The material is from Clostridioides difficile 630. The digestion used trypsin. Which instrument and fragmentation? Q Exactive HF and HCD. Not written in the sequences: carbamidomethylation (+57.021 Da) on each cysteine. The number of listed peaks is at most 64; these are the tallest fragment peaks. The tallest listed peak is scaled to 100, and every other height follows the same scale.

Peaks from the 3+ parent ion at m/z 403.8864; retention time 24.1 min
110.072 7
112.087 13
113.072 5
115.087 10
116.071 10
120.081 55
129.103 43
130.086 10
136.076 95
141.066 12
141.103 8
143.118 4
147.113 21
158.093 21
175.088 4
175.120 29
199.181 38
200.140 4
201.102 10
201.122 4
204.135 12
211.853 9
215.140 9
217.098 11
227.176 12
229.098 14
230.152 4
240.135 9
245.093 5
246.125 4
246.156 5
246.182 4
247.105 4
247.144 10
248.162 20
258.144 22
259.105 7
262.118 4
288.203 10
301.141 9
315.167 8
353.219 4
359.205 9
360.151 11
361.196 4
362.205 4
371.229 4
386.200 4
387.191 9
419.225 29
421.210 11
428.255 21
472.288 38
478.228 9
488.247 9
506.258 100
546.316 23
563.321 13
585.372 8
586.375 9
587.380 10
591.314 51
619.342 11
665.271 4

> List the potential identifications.
KEIGYLSGNTK
Posterior probability: 99%
Competing matches: none found

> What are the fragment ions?
116.071 y2-NH3++, 129.103 y1-H2O, 130.086 y1-NH3, 136.076 Y immonium, 147.113 y1, 201.122 int LS, 230.152 a2, 240.135 b2-H2O, 248.162 y2, 258.144 b2, 259.105 int SGN, 353.219 b3-H2O, 360.151 int SGNT, 362.205 y3, 371.229 b3, 419.225 y4, 421.210 int GYLS, 428.255 b4, 488.247 y5-H2O, 506.258 y5, 563.321 a5, 591.314 b5, 619.342 y6

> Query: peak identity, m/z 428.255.
The m/z 428.255 peak is b4, meaning the first 4 residues (KEIG), charge 1+.

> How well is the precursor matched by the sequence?
Error -2.3 ppm vs. calculated m/z 403.8873.

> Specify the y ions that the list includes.
y1, y2, y3, y4, y5 and y6.

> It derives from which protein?
ABC-type transport system, ATP-binding protein (CD630_16140, Q186G9), residues 97 to 107.